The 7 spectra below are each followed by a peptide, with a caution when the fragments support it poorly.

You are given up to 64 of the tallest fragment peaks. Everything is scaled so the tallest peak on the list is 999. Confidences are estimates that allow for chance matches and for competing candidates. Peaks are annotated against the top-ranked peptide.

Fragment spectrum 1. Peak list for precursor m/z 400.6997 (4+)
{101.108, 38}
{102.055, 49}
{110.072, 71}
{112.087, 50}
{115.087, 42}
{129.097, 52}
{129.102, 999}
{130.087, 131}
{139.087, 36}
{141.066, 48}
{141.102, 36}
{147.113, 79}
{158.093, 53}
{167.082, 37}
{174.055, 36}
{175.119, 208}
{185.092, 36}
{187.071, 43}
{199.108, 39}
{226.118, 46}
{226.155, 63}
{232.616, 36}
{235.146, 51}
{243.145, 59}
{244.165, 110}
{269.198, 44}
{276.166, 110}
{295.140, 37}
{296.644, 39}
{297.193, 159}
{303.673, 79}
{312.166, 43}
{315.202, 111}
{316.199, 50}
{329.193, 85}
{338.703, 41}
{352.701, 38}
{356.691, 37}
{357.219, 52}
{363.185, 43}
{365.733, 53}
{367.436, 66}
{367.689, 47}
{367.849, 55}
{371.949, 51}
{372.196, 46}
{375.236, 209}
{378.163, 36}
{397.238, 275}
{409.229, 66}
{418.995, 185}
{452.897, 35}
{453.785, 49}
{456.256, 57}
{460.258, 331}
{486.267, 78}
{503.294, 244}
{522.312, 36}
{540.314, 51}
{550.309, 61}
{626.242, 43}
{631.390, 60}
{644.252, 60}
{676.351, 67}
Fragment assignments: 175.119 = y1+ +R | 276.166 = y2+ +T | 375.236 = y3+ +V | 503.294 = y4+ +Q | 631.390 = y5+ +K | 316.199 = y5++ | 365.733 = y6++ +V | 158.093 = y1-NH3+ | 357.219 = y3-H2O+ | 486.267 = y4-NH3+ | 243.145 = y4-H2O++ | 199.108 = b2-NH3+ | 101.108 = a1+ | 102.055 = imm E | 112.087 = imm R-NH3
Putative peptide: KSES[+79.9663]DKDVKQVTR - moderate, 70% / KS[+79.9663]ESDKDVKQVTR - very weak, 30%
Same sequence; the site is what is uncertain.
Protein: Serine/arginine-rich splicing factor 11 (SRSF11, Q05519) | Taxon: Homo sapiens

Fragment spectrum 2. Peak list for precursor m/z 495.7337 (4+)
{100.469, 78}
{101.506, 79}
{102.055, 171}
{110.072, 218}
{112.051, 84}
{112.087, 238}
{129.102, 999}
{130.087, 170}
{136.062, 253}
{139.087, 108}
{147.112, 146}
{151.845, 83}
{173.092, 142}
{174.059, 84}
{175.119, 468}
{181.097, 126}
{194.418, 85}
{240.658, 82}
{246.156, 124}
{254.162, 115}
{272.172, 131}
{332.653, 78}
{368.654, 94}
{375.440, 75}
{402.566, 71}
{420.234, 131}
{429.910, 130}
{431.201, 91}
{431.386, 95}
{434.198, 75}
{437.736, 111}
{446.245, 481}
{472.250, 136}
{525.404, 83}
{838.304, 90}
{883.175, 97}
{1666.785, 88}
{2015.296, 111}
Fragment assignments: none made
Putative peptide: no peptide assigned

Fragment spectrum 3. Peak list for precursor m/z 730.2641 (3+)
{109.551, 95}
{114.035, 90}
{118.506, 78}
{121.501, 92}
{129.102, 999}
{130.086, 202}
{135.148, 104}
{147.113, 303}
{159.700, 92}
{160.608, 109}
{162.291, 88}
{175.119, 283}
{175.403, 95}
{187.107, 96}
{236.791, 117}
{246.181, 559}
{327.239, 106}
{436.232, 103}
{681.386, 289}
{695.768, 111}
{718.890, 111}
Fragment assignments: none made
Putative peptide: unassigned

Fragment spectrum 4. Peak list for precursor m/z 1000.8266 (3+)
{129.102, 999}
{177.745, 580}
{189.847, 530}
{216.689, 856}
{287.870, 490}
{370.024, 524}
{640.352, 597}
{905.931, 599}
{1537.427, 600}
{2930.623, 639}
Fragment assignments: none made
Putative peptide: no confident match

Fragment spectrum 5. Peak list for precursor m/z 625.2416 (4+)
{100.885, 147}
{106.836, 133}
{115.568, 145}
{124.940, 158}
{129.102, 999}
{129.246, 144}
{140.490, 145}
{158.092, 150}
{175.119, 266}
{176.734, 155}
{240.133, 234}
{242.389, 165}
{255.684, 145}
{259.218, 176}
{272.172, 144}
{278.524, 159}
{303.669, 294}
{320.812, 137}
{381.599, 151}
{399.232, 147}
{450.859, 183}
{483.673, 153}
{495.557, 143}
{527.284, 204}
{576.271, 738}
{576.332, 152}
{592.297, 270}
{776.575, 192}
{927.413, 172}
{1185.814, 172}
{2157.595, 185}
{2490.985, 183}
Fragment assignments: none made
Putative peptide: unknown

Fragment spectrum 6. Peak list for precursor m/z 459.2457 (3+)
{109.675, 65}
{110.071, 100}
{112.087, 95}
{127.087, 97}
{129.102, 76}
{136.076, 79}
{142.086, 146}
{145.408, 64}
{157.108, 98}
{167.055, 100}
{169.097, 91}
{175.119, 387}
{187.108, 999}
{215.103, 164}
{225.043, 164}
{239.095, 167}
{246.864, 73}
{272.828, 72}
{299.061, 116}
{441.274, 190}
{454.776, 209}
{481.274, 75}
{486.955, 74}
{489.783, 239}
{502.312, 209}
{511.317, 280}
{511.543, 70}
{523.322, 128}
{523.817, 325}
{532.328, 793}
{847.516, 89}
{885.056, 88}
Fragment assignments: none made
Putative peptide: unassigned

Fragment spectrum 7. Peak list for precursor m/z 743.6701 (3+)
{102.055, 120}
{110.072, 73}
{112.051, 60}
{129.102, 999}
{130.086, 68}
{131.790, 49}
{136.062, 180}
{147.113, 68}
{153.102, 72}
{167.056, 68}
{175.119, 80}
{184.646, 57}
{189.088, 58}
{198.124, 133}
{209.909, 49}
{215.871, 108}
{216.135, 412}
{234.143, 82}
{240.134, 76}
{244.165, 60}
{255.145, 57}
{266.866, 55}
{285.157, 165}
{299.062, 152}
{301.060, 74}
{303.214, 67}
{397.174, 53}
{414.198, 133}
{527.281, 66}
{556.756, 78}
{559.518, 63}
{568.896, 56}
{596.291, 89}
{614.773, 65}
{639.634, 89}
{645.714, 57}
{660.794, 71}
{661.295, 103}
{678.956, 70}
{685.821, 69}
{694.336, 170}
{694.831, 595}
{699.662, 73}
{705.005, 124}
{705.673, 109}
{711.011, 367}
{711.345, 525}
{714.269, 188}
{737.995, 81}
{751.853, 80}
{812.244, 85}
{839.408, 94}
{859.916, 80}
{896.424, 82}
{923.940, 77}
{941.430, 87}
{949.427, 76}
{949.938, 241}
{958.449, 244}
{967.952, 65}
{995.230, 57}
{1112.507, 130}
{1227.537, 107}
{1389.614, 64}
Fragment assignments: 147.113 = y1+ +K | 234.143 = y2+ +S | 596.291 = y6+ | 839.408 = y8+ +KD | 1112.507 = y11+ +GSE | 556.756 = y11++ | 1389.614 = y13+ +YN | 751.853 = y14++ +L | 923.940 = y17++ +ESK | 216.135 = b2+ +SK | 129.102 = y1-H2O+ | 130.086 = y1-NH3+ | 958.449 = y18-H3PO4++ | 198.124 = b2-H2O+ | 285.157 = b3-H3PO4+ | 414.198 = b4-H3PO4+ | 711.011 = prec-H3PO4+++ | 737.995 = prec-NH3+++ | 102.055 = imm E | 711.345 = prec-H3PO4+++ 13C
Putative peptide: SKS[+79.9663]ESKLYNGSEKDSSTSSK - moderate, 75% / SKSES[+79.9663]KLYNGSEKDSSTSSK - very weak, 15% / S[+79.9663]KSESKLYNGSEKDSSTSSK - very weak, 10%
Same sequence; the site is what is uncertain.
Protein: Oxysterol-binding protein-related protein 8 (OSBPL8, Q9BZF1) | Taxon: Homo sapiens

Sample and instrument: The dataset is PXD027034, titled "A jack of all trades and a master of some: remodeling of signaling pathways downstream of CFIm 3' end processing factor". The material is from Homo sapiens. Data acquired on Q Exactive HF.